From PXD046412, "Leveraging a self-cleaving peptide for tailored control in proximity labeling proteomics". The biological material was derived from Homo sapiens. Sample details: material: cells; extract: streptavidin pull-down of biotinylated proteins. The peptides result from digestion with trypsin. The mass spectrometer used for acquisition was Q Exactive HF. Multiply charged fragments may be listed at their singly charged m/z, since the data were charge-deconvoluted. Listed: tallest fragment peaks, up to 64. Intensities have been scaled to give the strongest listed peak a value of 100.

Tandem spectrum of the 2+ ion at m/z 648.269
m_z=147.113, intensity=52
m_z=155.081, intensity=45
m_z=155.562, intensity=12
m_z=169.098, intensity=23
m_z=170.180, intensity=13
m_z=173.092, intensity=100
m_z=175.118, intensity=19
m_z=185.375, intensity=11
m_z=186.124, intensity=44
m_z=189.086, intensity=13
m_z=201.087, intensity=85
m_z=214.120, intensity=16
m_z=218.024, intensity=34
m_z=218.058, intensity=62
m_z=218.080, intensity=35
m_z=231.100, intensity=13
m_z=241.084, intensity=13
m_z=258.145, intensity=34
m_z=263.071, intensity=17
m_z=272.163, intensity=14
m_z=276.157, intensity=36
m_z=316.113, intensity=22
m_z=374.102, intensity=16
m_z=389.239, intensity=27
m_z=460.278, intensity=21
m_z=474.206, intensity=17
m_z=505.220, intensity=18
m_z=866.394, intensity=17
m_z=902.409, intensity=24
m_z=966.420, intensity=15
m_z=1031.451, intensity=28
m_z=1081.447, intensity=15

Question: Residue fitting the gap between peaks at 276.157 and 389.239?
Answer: The observed gap, 113.082, agrees with the residue mass of leucine or isoleucine (L/I), 113.084.

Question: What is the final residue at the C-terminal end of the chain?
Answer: K, that is, lysine.

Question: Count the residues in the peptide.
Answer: Peptide length = 11 residues.

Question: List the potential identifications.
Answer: AEEDM[Oxidation]DEAIEK
Match confidence: confident

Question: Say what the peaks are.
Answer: 147.11 = y1 | 173.09 = a2 | 201.09 = b2 | 258.15 = y2-H2O | 263.07 = int DM[Oxidation] | 276.16 = y2 | 316.11 = int DEA | 389.24 = y3 | 460.28 = y4 | 902.41 = y8-CH4SO | 966.42 = y8 | 1031.45 = y9-CH4SO

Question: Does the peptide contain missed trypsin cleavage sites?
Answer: Missed cleavages: none.

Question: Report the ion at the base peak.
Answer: What appears at m/z 173.092 is a2, namely the first 2 residues (AE), charge 1+, minus CO.